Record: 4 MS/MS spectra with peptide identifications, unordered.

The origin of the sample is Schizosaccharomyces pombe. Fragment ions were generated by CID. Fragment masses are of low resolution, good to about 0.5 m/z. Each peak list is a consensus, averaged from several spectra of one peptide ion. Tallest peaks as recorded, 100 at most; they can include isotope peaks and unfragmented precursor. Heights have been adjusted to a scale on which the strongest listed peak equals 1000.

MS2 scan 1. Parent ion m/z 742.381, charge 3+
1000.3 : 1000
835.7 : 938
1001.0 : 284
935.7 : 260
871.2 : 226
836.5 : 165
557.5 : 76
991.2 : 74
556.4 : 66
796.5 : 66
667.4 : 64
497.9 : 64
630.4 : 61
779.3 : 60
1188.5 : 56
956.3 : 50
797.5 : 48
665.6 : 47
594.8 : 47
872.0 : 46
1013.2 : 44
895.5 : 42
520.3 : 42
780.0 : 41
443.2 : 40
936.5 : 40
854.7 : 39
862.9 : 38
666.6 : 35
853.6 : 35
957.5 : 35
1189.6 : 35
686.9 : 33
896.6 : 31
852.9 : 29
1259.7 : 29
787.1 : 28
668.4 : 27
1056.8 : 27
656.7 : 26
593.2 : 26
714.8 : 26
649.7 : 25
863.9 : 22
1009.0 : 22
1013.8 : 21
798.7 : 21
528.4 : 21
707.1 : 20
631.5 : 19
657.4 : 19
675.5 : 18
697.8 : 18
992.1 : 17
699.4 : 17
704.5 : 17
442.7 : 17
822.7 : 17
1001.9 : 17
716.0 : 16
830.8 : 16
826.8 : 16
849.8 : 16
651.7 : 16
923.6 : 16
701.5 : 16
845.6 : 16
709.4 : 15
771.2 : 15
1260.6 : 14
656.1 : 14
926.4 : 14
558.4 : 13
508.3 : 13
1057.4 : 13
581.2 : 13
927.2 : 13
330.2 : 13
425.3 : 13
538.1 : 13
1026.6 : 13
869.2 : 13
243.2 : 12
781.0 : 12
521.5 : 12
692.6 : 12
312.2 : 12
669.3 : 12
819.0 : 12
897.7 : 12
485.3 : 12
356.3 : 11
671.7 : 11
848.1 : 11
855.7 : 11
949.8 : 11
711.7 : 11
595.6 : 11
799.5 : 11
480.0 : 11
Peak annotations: y10 (1188.5), y11 (1259.7), y12 2+ (686.9), y14 2+ (787.1), y15 2+ (835.7), y16 2+ (871.2), y17 2+ (935.7), y18 2+ (1000.3), y19 2+ (1056.8), b5 (556.4), b8 (853.6), y10 isotope (1189.6), y11 isotope (1260.6)
Peptide matches:
  IIEEAPVTIAPAATFHEMER 0.99
Modifications: none | Calculated monoisotopic mass: 2224.1198 Da | From protein: Acetyl-CoA carboxylase (cut6, P78820) | Taxon: Schizosaccharomyces pombe

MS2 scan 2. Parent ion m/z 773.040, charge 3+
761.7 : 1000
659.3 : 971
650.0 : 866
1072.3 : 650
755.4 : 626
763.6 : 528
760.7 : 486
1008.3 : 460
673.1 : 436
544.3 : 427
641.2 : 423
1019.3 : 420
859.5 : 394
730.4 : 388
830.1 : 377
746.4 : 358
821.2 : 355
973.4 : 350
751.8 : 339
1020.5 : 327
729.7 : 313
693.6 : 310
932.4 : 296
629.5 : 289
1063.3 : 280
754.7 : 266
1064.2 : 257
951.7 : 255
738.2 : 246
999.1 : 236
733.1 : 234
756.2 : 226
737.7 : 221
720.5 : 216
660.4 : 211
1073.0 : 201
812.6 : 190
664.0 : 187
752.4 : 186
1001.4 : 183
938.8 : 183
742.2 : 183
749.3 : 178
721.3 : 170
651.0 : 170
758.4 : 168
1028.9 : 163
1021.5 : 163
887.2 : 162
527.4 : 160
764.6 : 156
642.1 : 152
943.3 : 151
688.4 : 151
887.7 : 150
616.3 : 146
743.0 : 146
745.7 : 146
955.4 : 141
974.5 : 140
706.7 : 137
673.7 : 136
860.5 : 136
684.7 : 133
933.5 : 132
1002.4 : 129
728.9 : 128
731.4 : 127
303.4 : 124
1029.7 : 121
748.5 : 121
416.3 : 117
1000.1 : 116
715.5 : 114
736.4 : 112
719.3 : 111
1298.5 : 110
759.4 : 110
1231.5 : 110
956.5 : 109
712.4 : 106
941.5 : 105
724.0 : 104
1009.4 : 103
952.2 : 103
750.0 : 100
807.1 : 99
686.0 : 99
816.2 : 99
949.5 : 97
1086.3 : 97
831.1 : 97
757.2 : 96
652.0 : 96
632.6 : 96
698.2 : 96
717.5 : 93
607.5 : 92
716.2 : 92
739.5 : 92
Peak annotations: y3 (416.3), y4 (544.3), y5 (659.3), y7 (859.5), y8 (973.4), y11 2+ (650.0), y12 2+ (693.6), y13 2+ (750.0), y15 2+ (807.1), y18 2+ (1028.9), b8 (932.4), b9 (1019.3), b11 (1231.5), b11 2+ (616.3), b12 2+ (673.1), b13 2+ (729.7), b15 2+ (830.1), b17 2+ (951.7), b18 2+ (1008.3), b19 2+ (1072.3), y6-NH3 (755.4), b9-H2O (1001.4), y5 isotope (660.4), y7 isotope (860.5), b8 isotope (933.5), y8 isotope (974.5), b9-H2O isotope (1002.4)
Peptide matches:
  IFC(+57.02)M(+15.99)HGGLSPDLNSLDQIQR 0.99
Modifications: carbamidomethylation on C3 and oxidation on M4 | Calculated monoisotopic mass: 2316.0991 Da | From protein: Serine/threonine-protein phosphatase PP1-2 (sds21, P23880) | Taxon: Schizosaccharomyces pombe

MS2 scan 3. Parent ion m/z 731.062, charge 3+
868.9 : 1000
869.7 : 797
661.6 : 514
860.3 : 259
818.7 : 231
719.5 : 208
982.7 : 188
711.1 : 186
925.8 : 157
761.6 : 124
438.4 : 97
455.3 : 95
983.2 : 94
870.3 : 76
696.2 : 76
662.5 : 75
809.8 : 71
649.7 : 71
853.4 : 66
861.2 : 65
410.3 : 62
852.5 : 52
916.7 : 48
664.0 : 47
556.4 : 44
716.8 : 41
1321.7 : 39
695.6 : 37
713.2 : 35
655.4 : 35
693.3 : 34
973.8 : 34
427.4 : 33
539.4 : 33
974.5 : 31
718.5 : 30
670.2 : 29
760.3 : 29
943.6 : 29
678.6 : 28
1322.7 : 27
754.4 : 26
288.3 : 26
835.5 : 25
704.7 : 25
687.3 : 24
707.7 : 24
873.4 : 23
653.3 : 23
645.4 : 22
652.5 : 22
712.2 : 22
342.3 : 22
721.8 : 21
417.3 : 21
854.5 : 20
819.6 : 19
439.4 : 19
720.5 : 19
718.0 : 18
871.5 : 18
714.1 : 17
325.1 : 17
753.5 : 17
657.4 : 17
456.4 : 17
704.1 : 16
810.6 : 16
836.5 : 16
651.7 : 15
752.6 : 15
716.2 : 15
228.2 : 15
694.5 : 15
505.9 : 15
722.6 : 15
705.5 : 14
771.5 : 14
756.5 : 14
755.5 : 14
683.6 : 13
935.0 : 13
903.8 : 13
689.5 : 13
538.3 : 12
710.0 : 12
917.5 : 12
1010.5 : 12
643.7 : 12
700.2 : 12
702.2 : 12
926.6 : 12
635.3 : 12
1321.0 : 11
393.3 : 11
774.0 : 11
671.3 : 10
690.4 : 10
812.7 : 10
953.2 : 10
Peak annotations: y2 (288.3), y3 (417.3), y5 (645.4), y6 (760.3), y7 (873.4), y11 (1321.7), y11 2+ (661.6), y12 2+ (711.1), y13 2+ (761.6), y14 2+ (818.7), y15 2+ (868.9), y16 2+ (925.8), y17 2+ (982.7), b4 (342.3), b5 (455.3), b5-NH3 (438.4), b6-NH3 (539.4), b8-NH3 (754.4), b9-H2O (852.5), b9-NH3 (853.4), y15-H2O 2+ or y15-NH3 2+ (860.3), b5-NH3 isotope (439.4), b5 isotope (456.4), b8-NH3 isotope (755.5), b9-NH3 isotope (854.5), y11 isotope (1322.7)
Peptide matches:
  GGINITNTVPLTHIDLDEIR 0.99
Modifications: none | Calculated monoisotopic mass: 2190.1644 Da | From protein: Uncharacterized GTP-binding protein C9.07c (SPAC9.07c, Q9UT21) | Taxon: Schizosaccharomyces pombe

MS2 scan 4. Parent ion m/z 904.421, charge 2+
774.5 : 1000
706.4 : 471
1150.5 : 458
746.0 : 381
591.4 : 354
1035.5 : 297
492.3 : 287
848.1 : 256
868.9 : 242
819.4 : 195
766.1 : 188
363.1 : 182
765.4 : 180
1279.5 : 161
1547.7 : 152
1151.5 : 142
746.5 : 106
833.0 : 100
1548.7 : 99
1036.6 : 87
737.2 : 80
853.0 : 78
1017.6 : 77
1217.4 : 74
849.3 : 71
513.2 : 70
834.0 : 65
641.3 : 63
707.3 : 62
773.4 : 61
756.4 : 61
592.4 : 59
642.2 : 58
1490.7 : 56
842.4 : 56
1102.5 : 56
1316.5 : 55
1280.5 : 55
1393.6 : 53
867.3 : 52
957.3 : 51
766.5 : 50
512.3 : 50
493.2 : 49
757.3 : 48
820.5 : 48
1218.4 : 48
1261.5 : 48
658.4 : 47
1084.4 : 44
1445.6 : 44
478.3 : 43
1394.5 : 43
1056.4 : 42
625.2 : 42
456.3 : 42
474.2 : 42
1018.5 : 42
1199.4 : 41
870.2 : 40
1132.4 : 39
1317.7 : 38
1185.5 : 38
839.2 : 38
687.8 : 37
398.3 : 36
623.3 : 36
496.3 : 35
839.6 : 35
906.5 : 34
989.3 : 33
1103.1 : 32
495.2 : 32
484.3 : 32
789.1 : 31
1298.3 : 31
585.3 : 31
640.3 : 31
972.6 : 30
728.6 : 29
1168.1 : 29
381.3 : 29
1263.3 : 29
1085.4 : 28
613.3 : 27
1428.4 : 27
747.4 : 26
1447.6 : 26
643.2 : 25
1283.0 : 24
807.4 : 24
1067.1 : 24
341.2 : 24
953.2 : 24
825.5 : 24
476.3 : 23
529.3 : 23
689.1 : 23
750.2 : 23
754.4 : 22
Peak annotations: y3 (363.1), y4 (492.3), y5 (591.4), y6 (706.4), y7 (819.4), y8 (906.5), y9 (1035.5), y10 (1150.5), y11 (1279.5), y12 (1393.6), y13 (1490.7), y13 2+ (746.0), y14 (1547.7), y14 2+ (774.5), y15 2+ (848.1), b5 (529.3), b6 (658.4), b7 (773.4), b9 (989.3), b10 (1102.5), b11 (1217.4), b12 (1316.5), b13 (1445.6), y4-H2O (474.2), y11-H2O (1261.5), y14-H2O 2+ (765.4), b5-NH3 (512.3), b6-NH3 (641.3), b7-NH3 (756.4), b10-H2O (1084.4), y4 isotope (493.2), y5 isotope (592.4), y6 isotope (707.3), y7 isotope (820.5), y9 isotope (1036.6), y10 isotope (1151.5), b11 isotope (1218.4), y11 isotope (1280.5), b12 isotope (1317.7), y12 isotope (1394.5), y14 isotope (1548.7)
Peptide matches:
  IFGPNEDESLDVESTR 0.99
Modifications: none | Calculated monoisotopic mass: 1806.8272 Da | From protein: Uncharacterized protein C11D3.15 (SPAC11D3.15, Q10094) | Taxon: Schizosaccharomyces pombe